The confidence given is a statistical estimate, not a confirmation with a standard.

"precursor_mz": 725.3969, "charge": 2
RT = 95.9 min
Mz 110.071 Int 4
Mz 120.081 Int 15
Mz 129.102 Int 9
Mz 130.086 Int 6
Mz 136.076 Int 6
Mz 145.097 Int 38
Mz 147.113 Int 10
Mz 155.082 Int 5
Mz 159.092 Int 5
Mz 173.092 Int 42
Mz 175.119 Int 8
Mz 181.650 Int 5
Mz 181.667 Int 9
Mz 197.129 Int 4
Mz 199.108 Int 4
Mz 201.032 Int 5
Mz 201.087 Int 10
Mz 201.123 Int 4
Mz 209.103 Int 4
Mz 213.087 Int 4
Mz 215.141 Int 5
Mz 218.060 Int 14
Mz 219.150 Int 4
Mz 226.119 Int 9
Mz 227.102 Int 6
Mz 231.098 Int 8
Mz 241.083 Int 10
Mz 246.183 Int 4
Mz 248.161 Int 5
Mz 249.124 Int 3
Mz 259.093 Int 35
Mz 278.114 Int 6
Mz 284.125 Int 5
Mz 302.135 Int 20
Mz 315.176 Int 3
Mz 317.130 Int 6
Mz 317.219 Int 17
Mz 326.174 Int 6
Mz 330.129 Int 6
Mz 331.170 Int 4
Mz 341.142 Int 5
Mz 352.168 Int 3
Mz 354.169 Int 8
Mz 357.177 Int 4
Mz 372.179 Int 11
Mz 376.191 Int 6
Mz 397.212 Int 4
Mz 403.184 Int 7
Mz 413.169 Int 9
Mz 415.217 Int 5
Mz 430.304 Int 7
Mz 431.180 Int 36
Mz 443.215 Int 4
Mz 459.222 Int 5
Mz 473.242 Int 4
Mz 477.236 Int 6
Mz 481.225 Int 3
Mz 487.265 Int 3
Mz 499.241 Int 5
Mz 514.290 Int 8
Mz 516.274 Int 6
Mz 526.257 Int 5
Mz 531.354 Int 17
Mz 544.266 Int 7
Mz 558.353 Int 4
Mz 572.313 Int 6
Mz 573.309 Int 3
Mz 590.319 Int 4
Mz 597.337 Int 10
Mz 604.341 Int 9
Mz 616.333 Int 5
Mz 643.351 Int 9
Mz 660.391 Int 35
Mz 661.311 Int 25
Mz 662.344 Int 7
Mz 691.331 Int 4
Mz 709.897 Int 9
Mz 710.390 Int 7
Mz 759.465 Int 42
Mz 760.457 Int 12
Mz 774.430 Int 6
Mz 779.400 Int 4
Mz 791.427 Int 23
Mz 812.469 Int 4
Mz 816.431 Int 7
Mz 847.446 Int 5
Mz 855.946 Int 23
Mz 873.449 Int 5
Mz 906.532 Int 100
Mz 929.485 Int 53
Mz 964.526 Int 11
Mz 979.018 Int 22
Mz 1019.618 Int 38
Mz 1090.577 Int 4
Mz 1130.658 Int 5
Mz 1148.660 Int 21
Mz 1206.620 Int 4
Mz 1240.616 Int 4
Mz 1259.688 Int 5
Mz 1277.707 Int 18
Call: TAEEIFVETIAVK
Match probability: 99%
Also possible: none in contention
Modified residues: none
Precursor mass error: +2.1 ppm
Bonds covered: 11 of 12
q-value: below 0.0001
Source protein: Phosphoheptose isomerase (gmhA, P9WGG1)
Organism: Mycobacterium tuberculosis
Observed mass: 1448.779 Da
Marked peaks:
m/z 120.081: immonium F
m/z 129.102: y1-18
m/z 130.086: y1-17
m/z 145.097: a2
m/z 147.113: y1
m/z 155.082: b2-18
m/z 173.092: b2
m/z 197.129: int. TI-18
m/z 201.087: int. AE
m/z 213.087: int. ET-18
m/z 215.141: int. TI
m/z 231.098: int. ET
m/z 241.083: int. EE-18
m/z 246.183: y2
m/z 259.093: int. EE
m/z 284.125: b3-18
m/z 302.135: b3
m/z 317.219: y3
m/z 330.129: int. AEE
m/z 354.169: int. EEI-18
m/z 372.179: int. EEI
m/z 376.191: int. FVE
m/z 403.184: a4
m/z 413.169: b4-18
m/z 415.217: int. ETIA
m/z 430.304: y4
m/z 431.180: b4
m/z 443.215: int. AEEI
m/z 477.236: int. FVET
m/z 526.257: b5-18
m/z 531.354: y5
m/z 544.266: b5
m/z 660.391: y6
m/z 691.331: b6
m/z 759.465: y7
m/z 906.532: y8
m/z 1019.618: y9
m/z 1130.658: y10-18
m/z 1148.660: y10
m/z 1259.688: y11-18
m/z 1277.707: y11

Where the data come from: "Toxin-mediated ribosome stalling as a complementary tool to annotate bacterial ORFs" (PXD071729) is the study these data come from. In terms of species, the sample is from Mycobacterium tuberculosis H37Rv. Digestion of the proteins employed trypsin. MS used: Orbitrap Eclipse.